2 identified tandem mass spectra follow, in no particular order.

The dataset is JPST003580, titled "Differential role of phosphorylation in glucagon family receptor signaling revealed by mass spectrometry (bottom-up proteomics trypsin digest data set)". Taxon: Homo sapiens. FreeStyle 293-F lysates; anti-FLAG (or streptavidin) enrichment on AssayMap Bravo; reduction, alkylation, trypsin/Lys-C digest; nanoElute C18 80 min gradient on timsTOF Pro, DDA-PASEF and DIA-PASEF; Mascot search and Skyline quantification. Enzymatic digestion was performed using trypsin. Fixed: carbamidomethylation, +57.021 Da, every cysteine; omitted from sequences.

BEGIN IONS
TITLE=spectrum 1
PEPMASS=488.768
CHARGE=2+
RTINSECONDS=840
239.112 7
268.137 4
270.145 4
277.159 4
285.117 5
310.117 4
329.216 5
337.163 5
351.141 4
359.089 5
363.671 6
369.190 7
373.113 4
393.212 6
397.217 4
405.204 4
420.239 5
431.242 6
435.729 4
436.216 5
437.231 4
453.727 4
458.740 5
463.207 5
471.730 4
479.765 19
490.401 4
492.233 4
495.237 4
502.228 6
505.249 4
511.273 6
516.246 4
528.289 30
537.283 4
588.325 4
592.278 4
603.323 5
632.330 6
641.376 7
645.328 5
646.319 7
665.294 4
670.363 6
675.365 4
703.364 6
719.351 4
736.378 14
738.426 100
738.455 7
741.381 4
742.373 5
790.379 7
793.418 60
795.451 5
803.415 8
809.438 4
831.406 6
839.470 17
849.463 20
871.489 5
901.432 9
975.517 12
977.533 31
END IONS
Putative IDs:
* HTPLPQQR [99%]
Species: Homo sapiens
Peak assignments: 431.242 y3 +QQR, 528.289 y4 +P, 641.376 y5 +L, 738.426 y6 +P, 839.470 y7 +T, 420.239 y7++, 239.112 b2 +HT, 479.765 precursor-H2O++

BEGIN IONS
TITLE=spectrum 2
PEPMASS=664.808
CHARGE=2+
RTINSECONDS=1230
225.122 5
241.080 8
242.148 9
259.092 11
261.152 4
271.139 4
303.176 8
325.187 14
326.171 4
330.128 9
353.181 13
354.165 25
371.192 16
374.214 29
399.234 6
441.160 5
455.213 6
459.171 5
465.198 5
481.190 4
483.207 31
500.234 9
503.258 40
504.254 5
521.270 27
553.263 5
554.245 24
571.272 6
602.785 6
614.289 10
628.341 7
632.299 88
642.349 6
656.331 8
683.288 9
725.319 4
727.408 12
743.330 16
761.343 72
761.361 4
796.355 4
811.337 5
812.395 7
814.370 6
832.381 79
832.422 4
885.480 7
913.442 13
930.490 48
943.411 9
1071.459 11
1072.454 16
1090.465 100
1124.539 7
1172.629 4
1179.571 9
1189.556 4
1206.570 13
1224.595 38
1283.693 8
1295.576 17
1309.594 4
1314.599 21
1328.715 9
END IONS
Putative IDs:
* ADTQTYQPYNK [90%]
Species: Homo sapiens
Peak assignments: 261.152 y2 +NK, 521.270 y4 +PY, 812.395 y6 +YQ, 913.442 y7 +T, 503.258 y4-H2O, 504.254 y4-NH3, 632.299 y5-NH3, 1124.539 y9-H2O